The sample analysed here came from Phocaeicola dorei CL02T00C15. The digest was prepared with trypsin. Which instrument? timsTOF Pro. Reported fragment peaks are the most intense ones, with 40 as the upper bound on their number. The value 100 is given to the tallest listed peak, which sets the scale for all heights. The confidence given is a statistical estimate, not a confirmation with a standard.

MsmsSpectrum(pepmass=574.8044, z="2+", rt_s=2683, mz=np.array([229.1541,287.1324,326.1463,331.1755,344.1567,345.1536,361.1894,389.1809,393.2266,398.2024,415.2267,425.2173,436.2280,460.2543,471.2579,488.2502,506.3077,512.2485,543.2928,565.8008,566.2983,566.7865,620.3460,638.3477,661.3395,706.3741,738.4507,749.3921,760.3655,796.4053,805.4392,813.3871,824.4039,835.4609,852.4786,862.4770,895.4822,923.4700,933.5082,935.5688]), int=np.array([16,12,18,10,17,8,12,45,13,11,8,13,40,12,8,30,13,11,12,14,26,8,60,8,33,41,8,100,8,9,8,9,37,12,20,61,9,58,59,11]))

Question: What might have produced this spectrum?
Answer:
1) NTAIENIFAR, 0.99

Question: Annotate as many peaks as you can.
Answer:
* 287.1324 = b3
* 393.2266 = y3
* 506.3077 = y4
* 565.8008 = p-H2O 2+
* 566.2983 = p-NH3 2+
* 620.3460 = y5
* 749.3921 = y6
* 862.4770 = y7
* 933.5082 = y8

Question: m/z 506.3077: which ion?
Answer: m/z 506.3077 = y4; the last 4 residues (IFAR), charge 1+.

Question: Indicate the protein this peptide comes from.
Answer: Nitroreductase family protein (FSA04_00255, A0A5C6LKY2), residues 38 to 47 (shared; other genes: 2).

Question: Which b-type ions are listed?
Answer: b3.